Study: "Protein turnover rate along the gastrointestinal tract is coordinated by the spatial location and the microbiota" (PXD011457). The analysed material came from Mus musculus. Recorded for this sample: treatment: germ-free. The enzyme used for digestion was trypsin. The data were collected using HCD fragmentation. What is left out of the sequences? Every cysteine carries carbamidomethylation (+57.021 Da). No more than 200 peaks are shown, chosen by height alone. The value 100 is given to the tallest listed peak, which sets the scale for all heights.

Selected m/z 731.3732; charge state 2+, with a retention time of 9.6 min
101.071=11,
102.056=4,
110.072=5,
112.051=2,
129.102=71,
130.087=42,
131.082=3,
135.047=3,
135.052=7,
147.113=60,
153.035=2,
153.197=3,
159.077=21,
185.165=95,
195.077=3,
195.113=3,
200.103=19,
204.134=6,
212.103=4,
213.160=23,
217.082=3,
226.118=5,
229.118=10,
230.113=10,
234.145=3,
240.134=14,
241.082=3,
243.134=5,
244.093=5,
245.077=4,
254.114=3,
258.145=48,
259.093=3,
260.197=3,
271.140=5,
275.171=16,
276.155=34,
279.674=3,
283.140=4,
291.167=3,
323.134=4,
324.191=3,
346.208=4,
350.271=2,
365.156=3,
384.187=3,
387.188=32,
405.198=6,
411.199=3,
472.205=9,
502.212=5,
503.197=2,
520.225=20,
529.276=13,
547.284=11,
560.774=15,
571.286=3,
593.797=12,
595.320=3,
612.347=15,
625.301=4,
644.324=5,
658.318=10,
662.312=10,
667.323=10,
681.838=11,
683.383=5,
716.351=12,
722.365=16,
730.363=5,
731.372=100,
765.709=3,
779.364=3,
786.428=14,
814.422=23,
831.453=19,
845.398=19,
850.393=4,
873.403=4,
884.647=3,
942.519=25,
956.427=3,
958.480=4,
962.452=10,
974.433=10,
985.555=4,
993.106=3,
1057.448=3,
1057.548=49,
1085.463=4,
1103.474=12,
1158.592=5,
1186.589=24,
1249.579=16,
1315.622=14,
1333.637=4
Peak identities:
* 731.37 = precursor²⁺
* 185.17 = a2
* 129.10 = y1-H2O
* 147.11 = y1
* 1057.55 = b9
* 258.15 = y2-H2O
* 130.09 = y1-NH3
* 276.16 = y2
* 387.19 = y3-H2O
* 942.52 = b8
* 1186.59 = b10
* 814.42 = b7
* 213.16 = b2
* 520.23 = y4
* 722.37 = precursor-H2O²⁺
* 1249.58 = y10
* 560.77 = y9²⁺
* 612.35 = b5
* 1315.62 = b11
* 786.43 = a7
* 529.28 = b9²⁺
* 593.80 = b10²⁺
* 681.84 = y11²⁺
* 658.32 = b11²⁺
* 405.20 = y3
* 683.38 = b6
* 244.09 = internal EN
* 1158.59 = a10
* 502.21 = y4-H2O
* 243.13 = internal IE
* 102.06 = E immonium
* 625.30 = y10²⁺
* 245.08 = internal DE
* 850.39 = y7
* 779.36 = y6
* 259.09 = internal EE
* 217.08 = internal DE-CO
* 595.32 = b5-NH3
* 241.08 = internal EE-H2O
* 324.19 = b3-H2O
* 503.20 = y4-NH3
Peptide matches:
  VIENRAMKDEEK: near certain
Calculated monoisotopic mass: 1460.7293 Da
Precursor error: +1.7 ppm
Share of listed intensity explained: 70%
Cleavages seen: 10 of 11
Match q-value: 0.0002
Observed mass: 1460.732 Da